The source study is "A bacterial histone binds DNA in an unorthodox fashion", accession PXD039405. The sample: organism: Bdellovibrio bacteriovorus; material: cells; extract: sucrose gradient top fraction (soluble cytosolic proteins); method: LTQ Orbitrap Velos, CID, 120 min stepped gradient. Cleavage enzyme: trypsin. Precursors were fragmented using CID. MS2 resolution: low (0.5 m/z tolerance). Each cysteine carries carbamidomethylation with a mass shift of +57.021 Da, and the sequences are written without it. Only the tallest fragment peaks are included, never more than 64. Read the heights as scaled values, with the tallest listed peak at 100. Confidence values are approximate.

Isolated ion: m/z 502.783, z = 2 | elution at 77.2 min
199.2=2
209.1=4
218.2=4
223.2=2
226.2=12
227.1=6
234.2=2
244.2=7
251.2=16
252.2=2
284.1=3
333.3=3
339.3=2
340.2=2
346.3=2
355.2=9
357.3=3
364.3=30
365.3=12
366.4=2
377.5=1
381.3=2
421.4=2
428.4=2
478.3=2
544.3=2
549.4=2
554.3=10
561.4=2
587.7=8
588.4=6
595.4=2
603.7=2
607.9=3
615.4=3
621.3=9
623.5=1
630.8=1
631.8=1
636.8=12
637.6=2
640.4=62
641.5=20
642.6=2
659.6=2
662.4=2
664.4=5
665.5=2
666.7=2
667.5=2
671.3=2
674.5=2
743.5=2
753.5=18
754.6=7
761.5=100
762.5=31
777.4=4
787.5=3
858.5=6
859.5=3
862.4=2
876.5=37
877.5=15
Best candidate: KDPWLFAK, probability 99%
PTMs: none
Elemental formula: C50H73N11O11
Explained intensity: 57%
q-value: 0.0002
From protein: Transglycosylase SLT domain-containing protein (B9G79_05610, A0A1Z3N6Q1)
Species: Bdellovibrio bacteriovorus
Precursor neutral mass: 1003.551 Da
Order not shown by the fragments: W4-L5, A7-K8
Peak assignments:
218.2 y(2)
226.2 b(2)-H2O
244.2 b(2)
381.3 y(6)++
640.4 b(5)
641.5 b(5) 13C
664.4 y(5)
665.5 y(5) 13C
761.5 y(6)
762.5 y(6) 13C
787.5 b(6)
876.5 y(7)
877.5 y(7) 13C